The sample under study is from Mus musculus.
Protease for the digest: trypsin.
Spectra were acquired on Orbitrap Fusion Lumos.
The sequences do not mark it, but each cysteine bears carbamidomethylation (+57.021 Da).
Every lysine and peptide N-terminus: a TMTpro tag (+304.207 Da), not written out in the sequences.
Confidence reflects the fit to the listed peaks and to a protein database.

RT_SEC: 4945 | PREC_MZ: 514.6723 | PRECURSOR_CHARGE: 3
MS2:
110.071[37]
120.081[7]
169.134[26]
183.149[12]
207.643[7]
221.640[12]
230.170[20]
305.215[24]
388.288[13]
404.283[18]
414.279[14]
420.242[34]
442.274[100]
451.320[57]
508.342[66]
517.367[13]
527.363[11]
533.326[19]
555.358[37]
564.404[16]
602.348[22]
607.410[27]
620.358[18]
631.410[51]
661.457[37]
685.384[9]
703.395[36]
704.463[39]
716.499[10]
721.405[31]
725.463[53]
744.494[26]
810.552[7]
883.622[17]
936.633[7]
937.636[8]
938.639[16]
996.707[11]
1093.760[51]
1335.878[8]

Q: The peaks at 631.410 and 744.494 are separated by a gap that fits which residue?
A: The residue matching the gap of 113.084 is leucine or isoleucine (L/I), residue mass 113.084.

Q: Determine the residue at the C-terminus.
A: Residue: lysine (K).

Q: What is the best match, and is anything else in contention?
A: VLNLHPLK
Estimated confidence: 0.99
Other possibilities: none in contention

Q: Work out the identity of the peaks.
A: 451.320: y1, 564.404: y2, 661.457: y3, 404.283: b1, 517.367: b2, 631.410: b3, 744.494: b4, 716.499: a4, 110.071: immonium H, 305.215: tag ion

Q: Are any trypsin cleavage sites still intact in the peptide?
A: No.

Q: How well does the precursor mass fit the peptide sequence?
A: theoretical_mz=514.6723; error=0.0 ppm.

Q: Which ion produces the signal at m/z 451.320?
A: You are looking at y1 at m/z 451.320, which corresponds to the last residue (K), charge 1+.